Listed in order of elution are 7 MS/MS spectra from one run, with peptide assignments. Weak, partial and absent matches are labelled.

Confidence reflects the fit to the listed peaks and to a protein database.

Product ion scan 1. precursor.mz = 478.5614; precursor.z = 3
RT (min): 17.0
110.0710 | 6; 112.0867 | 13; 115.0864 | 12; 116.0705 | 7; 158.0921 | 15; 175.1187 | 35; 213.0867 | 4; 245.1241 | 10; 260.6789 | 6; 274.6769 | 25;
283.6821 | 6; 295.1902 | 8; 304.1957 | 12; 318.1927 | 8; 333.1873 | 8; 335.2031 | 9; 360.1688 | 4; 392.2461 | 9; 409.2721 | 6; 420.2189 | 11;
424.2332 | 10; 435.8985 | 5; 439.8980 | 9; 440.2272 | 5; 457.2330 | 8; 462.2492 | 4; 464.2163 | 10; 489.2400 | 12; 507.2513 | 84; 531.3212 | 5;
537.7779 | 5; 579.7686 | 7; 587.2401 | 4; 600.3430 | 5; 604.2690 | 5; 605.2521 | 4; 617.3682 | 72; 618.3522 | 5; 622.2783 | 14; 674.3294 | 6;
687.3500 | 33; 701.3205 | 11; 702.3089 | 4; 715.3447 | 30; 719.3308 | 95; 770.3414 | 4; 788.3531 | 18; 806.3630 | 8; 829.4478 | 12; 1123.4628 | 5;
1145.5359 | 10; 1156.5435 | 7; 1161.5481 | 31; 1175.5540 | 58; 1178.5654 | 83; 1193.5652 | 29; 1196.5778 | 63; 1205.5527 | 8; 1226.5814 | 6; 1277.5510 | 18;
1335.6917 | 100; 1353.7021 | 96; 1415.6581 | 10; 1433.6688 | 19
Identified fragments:
- 175.1187: y1 +R
- 333.1873: y3 +AS
- 420.2189: y4 +S
- 507.2513: y5 +S
- 622.2783: y6 +D
- 719.3308: y7 +P
- 360.1688: y7++
- 392.2461: b1 +(tmtpro)-S
- 274.6769: b2++ +R
- 715.3447: b3 +S(ph)
- 464.2163: b5++ +PD
- 158.0921: y1-NH3
- 245.1241: y2-NH3
- 489.2400: y5-H2O
- 604.2690: y6-H2O
- 605.2521: y6-NH3
- 701.3205: y7-H2O
- 702.3089: y7-NH3
- 788.3531: y8-H3PO4
- 531.3212: b2-NH3
- 617.3682: b3-H3PO4
- 829.4478: b5-H3PO4
- 537.7779: b8-H3PO4++
- 687.3500: a3
- 1433.6688: precursor
- 213.0867: internal PD
- 112.0867: immonium R-NH3
Proposed sequence: (tmtpro)-SRS(ph)PDSSASR (high, 99%)
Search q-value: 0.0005

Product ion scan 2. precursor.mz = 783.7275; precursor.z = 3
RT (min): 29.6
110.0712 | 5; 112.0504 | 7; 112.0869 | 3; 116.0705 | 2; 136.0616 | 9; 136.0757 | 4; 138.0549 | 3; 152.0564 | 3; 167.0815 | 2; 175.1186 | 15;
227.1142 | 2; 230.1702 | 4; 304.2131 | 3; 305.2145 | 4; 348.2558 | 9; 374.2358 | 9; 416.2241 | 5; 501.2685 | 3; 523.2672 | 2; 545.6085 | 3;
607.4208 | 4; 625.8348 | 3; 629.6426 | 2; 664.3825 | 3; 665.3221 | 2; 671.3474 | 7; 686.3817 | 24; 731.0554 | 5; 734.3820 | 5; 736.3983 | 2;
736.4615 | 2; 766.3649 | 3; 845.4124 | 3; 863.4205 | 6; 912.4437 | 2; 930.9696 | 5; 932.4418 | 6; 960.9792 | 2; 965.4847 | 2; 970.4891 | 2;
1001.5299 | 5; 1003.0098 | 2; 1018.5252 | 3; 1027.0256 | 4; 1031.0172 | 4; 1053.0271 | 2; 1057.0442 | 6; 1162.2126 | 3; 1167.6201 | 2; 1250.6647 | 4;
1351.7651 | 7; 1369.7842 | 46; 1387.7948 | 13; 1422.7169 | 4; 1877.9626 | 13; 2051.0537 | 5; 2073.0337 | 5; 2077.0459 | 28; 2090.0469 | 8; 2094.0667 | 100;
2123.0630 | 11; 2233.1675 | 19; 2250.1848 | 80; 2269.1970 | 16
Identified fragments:
- 175.1186: y1 +R
- 607.4208: y2 +K(tmtpro)
- 304.2131: y2++
- 736.4615: y3 +E
- 1250.6647: y8
- 625.8348: y8++
- 1422.7169: y10 +GD
- 1877.9626: y14
- 930.9696: y14-NH3++
- 1001.5299: b7-H3PO4
- 501.2685: b7-H3PO4++
- 112.0869: immonium R-NH3
- 305.2145: tag ion
Proposed sequence: (tmtpro)-S(ph)PTTRGDAGEQEEK(tmtpro)R (fairly high, 90%)
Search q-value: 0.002

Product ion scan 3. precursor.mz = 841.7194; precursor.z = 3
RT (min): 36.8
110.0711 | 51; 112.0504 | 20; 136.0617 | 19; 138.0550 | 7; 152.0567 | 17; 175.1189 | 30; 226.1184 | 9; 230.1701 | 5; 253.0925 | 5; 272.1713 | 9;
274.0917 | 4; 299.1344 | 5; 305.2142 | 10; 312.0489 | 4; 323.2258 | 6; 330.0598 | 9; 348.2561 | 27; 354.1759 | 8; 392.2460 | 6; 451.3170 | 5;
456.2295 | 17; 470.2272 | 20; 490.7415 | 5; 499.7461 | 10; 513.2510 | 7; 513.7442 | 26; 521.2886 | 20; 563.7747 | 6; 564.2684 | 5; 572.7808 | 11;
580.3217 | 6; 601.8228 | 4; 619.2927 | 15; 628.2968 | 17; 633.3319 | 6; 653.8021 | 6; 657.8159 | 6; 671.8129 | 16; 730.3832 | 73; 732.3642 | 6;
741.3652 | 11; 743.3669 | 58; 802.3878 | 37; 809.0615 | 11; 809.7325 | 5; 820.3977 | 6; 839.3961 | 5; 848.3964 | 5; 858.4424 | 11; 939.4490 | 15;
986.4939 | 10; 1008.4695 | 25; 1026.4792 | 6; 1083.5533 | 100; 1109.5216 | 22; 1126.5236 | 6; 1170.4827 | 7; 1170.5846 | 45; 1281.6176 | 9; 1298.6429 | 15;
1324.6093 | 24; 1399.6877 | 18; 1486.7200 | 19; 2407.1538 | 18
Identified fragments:
- 175.1189: y1 +R
- 633.3319: y6
- 730.3832: y7 +P
- 858.4424: y8 +Q
- 986.4939: y9 +Q
- 1083.5533: y10 +P
- 1170.5846: y11 +S
- 1298.6429: y12 +Q
- 1399.6877: y13 +T
- 1486.7200: y14 +S
- 392.2460: b1 +(tmtpro)-S
- 521.2886: b2 +E
- 1281.6176: y12-NH3
- 802.3878: b5-H3PO4
- 939.4490: b6-H3PO4
- 470.2272: b6-H3PO4++
- 1026.4792: b7-H3PO4
- 513.7442: b7-H3PO4++
- 564.2684: b8-H3PO4++
- 628.2968: b9-H3PO4++
- 671.8129: b10-H3PO4++
- 848.3964: b13-H3PO4++
- 809.0615: precursor-H3PO4+++
- 226.1184: internal PQ
- 253.0925: internal DH
- 299.1344: internal PSN
- 354.1759: internal PQQ
- 110.0711: immonium H
- 305.2142: tag ion
Proposed sequence: (tmtpro)-SEPS(ph)DHSTQSPQQPSNGSLR (high, 98%)
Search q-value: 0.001

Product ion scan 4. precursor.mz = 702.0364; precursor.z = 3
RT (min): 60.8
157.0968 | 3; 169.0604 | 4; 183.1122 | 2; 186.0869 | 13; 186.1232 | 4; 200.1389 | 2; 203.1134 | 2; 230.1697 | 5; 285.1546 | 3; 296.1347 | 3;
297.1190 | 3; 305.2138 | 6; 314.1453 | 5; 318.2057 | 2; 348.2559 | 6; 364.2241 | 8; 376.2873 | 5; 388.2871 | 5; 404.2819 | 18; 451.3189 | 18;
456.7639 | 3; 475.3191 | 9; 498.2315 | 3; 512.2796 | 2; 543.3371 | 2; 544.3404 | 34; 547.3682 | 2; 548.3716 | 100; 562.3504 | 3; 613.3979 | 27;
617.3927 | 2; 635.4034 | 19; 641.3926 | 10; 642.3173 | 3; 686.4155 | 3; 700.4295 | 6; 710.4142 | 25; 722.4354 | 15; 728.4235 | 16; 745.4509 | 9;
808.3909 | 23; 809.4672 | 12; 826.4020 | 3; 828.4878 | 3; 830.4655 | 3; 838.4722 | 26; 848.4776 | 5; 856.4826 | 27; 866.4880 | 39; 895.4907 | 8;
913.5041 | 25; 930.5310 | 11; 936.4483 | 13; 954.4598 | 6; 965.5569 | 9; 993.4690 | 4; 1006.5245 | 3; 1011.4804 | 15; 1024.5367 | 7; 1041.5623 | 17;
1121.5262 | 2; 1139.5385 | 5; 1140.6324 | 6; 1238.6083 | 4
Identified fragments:
- 451.3189: y1 +K(tmtpro)
- 548.3716: y2 +P
- 635.4034: y3 +S
- 318.2057: y3++
- 722.4354: y4 +S
- 809.4672: y5 +S
- 866.4880: y6 +G
- 965.5569: y7 +V
- 404.2819: b1 +(tmtpro)-V
- 475.3191: b2 +A
- 642.3173: b3 +S(ph)
- 826.4020: b5 +PS
- 954.4598: b6 +Q
- 1011.4804: b7 +G
- 1139.5385: b8 +Q
- 1238.6083: b9 +V
- 617.3927: y3-H2O
- 848.4776: y6-H2O
- 544.3404: b3-H3PO4
- 641.3926: b4-H3PO4
- 728.4235: b5-H3PO4
- 808.3909: b5-H2O
- 856.4826: b6-H3PO4
- 936.4483: b6-H2O
- 913.5041: b7-H3PO4
- 993.4690: b7-H2O
- 1041.5623: b8-H3PO4
- 1121.5262: b8-H2O
- 1140.6324: b9-H3PO4
- 376.2873: a1
- 157.0968: internal VG
- 186.0869: internal QG
- 285.1546: internal GQV
- 314.1453: internal QGQ
- 498.2315: internal PSQGQ
- 305.2138: tag ion
Proposed sequence: (tmtpro)-VAS(ph)PSQGQVGSSSPK(tmtpro) (high, 99%)

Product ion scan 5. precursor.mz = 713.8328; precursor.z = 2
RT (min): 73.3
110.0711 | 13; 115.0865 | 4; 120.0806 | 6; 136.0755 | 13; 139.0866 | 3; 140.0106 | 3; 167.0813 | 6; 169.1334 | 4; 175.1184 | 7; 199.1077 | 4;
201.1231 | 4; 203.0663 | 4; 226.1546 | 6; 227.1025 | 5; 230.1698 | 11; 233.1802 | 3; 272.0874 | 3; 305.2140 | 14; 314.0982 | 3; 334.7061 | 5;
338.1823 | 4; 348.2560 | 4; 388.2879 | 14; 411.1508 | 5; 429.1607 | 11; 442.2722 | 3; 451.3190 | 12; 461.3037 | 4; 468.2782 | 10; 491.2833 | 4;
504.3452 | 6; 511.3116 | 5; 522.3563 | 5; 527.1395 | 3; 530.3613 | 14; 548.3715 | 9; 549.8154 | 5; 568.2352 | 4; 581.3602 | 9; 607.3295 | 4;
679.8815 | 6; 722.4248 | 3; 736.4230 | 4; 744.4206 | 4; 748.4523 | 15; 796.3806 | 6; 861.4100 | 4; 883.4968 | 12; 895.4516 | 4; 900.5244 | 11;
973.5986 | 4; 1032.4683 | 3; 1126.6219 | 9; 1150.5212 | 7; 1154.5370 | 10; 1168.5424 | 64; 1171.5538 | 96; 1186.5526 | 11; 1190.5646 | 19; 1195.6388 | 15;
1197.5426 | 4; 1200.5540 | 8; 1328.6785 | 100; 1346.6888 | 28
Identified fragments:
- 527.1395: y4
- 468.2782: b1 +(tmtpro)-Y
- 581.3602: b2 +L
- 744.4206: b3 +Y
- 900.5244: b4 +R
- 1126.6219: b6 +PE
- 203.0663: y2-H3PO4
- 429.1607: y4-H3PO4
- 861.4100: y7-H3PO4
- 883.4968: b4-NH3
- 1195.6388: b7-H3PO4
- 136.0755: immonium Y
- 305.2140: tag ion
Proposed sequence: (tmtpro)-YLYRPES(ph)D (fairly high, 90%)
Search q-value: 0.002

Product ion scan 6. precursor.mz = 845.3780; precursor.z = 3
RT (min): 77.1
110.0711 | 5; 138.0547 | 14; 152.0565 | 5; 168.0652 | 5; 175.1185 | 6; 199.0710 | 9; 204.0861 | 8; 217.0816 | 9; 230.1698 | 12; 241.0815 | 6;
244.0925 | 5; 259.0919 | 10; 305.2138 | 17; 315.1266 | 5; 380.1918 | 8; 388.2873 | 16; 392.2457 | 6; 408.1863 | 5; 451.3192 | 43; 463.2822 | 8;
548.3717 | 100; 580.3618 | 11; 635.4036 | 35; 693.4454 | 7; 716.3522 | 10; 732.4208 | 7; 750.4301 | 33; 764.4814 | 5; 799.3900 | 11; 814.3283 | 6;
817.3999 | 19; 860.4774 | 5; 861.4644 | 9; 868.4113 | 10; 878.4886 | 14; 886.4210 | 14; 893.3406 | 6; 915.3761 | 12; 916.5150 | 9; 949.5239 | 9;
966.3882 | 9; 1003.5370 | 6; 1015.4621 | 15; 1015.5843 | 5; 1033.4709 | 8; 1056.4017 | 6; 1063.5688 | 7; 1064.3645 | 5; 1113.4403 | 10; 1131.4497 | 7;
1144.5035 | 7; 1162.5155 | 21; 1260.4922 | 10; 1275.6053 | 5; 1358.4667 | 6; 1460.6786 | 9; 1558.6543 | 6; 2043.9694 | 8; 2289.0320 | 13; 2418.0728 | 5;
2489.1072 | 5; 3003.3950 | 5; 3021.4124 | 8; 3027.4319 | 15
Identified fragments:
- 451.3192: y1 +K(tmtpro)
- 548.3717: y2 +P
- 635.4036: y3 +S
- 750.4301: y4 +D
- 878.4886: y5 +Q
- 949.5239: y6 +A
- 1063.5688: y7 +N
- 392.2457: b1 +(tmtpro)-S
- 463.2822: b2 +A
- 1358.4667: b9
- 732.4208: y4-H2O
- 860.4774: y5-H2O
- 861.4644: y5-NH3
- 814.3283: b5-H3PO4
- 915.3761: b6-H3PO4
- 1131.4497: b8-H3PO4
- 1260.4922: b9-H3PO4
- 1558.6543: b12-H3PO4
- 199.0710: internal DT-H2O
- 217.0816: internal DT
- 241.0815: internal EE-H2O
- 244.0925: internal QD
- 259.0919: internal EE
- 315.1266: internal AQD
- 305.2138: tag ion
Proposed sequence: (tmtpro)-SAS(ph)S(ph)DTSEELNAQDSPK(tmtpro) (medium, 70%); or (tmtpro)-SAS(ph)SDT(ph)SEELNAQDSPK(tmtpro) (very low, 10%); or (tmtpro)-SASS(ph)DT(ph)SEELNAQDSPK(tmtpro) (very low, 10%)

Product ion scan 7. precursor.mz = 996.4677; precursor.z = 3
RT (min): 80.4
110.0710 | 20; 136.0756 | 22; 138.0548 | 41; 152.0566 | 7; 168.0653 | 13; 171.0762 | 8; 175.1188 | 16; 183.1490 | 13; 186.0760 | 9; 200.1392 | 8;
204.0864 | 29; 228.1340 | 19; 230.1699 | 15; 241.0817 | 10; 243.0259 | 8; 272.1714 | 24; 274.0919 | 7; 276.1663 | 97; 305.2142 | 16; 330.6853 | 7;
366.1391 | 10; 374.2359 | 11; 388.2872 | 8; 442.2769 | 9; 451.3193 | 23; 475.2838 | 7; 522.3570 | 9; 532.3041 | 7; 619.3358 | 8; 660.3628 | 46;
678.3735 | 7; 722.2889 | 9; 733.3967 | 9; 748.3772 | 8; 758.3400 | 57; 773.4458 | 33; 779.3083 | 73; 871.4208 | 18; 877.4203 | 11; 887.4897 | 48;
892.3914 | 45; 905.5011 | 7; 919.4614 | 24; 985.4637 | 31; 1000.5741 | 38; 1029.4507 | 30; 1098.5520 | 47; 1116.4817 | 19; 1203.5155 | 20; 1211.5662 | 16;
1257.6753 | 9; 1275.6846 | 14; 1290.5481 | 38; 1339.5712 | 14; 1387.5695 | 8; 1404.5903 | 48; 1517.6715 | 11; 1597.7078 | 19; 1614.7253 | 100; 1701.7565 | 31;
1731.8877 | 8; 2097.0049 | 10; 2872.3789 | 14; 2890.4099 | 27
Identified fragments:
- 175.1188: y1 +R
- 276.1663: y2 +T
- 722.2889: y6
- 779.3083: y7 +G
- 892.3914: y8 +L
- 1029.4507: y9 +H
- 1116.4817: y10 +S
- 1203.5155: y11 +S
- 1290.5481: y12 +S
- 1404.5903: y13 +N
- 1517.6715: y14 +I
- 1614.7253: y15 +P
- 1701.7565: y16 +S
- 758.3400: b4
- 871.4208: b5 +L
- 985.4637: b6 +N
- 1098.5520: b7 +L
- 1387.5695: y13-NH3
- 1597.7078: y15-NH3
- 475.2838: b2-H3PO4
- 532.3041: b3-H3PO4
- 660.3628: b4-H3PO4
- 773.4458: b5-H3PO4
- 887.4897: b6-H3PO4
- 1000.5741: b7-H3PO4
- 1275.6846: b10-H3PO4
- 200.1392: internal LN-CO
- 228.1340: internal LN
- 110.0710: immonium H
- 305.2142: tag ion
Proposed sequence: (tmtpro)-S(ph)TGQLNLSTSPINSSSHLGC(cam)NGDTR (fairly high, 90%); or (tmtpro)-ST(ph)GQLNLSTSPINSSSHLGC(cam)NGDTR (very low, 10%)

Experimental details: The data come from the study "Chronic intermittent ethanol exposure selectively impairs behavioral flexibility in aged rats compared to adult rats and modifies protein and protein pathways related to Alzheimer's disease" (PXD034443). organism=Rattus norvegicus. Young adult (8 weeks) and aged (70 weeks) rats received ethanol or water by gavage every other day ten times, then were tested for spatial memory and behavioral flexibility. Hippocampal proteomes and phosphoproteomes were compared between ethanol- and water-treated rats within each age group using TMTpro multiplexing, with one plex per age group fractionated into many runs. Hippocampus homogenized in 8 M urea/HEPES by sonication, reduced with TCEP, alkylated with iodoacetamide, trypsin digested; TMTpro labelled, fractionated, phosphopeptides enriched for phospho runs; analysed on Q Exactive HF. Sample details: material: hippocampus; time: aged (70 weeks old at start); extract: phosphopeptide enrichment; tmt mix: ethanol gavage and water gavage rats; fraction: 11. Protein cleavage by trypsin. Data were collected on Q Exactive HF.